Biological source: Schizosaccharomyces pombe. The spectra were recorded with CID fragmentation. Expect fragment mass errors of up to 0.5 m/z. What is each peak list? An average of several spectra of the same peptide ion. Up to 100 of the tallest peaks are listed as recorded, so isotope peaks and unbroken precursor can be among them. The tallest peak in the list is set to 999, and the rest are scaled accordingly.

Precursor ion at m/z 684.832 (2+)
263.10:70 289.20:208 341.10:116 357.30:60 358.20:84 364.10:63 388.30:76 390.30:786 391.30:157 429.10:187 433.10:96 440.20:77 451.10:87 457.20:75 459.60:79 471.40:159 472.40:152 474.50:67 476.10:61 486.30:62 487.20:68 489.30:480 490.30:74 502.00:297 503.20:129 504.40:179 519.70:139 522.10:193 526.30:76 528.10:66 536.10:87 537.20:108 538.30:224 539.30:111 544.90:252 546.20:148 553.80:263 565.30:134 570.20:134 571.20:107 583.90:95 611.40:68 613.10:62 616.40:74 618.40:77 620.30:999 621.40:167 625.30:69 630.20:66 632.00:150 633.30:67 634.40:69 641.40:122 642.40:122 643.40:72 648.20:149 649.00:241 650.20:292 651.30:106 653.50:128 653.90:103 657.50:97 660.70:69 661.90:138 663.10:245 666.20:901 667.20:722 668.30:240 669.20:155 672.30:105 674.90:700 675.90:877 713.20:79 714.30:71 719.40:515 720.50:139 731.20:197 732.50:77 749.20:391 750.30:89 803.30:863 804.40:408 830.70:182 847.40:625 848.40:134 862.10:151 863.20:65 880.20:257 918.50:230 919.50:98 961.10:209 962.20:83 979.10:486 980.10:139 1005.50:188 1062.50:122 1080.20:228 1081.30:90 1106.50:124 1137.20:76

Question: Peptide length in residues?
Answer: Number of residues: 13.

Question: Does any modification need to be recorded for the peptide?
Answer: No, nothing to report.

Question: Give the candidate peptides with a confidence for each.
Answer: FDTSAQVMVTGGR
P(correct): 99%

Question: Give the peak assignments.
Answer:
y(3): 289.20
y(4): 390.30
y(5): 489.30
y(6): 620.30
y(7): 719.40
y(8): 847.40
y(9): 918.50
y(10): 1005.50
y(11): 1106.50
y(11)++: 553.80
y(12)++: 611.40
b(2): 263.10
b(3): 364.10
b(4): 451.10
b(5): 522.10
b(6): 650.20
b(7): 749.20
b(8): 880.20
b(4)-H2O: 433.10
b(6)-NH3: 633.30
b(7)-H2O: 731.20
b(10)-H2O: 1062.50
precursor-H2O++: 675.90
y(4) isotope: 391.30
y(5) isotope: 490.30
y(6) isotope: 621.40
b(6) isotope: 651.30
y(7) isotope: 720.50
b(7) isotope: 750.30
y(8) isotope: 848.40
y(9) isotope: 919.50

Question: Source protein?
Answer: Small ribosomal subunit protein eS4B (rps402, Q9USW5), residues 175 to 187; number of other genes with the same peptide: 2.

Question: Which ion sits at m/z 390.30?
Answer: You are looking at y(4) at m/z 390.30, which corresponds to the last 4 residues (TGGR), charge 1+.

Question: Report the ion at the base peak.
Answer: m/z 620.30 is labelled y(6), which refers to the last 6 residues (MVTGGR), charge 1+.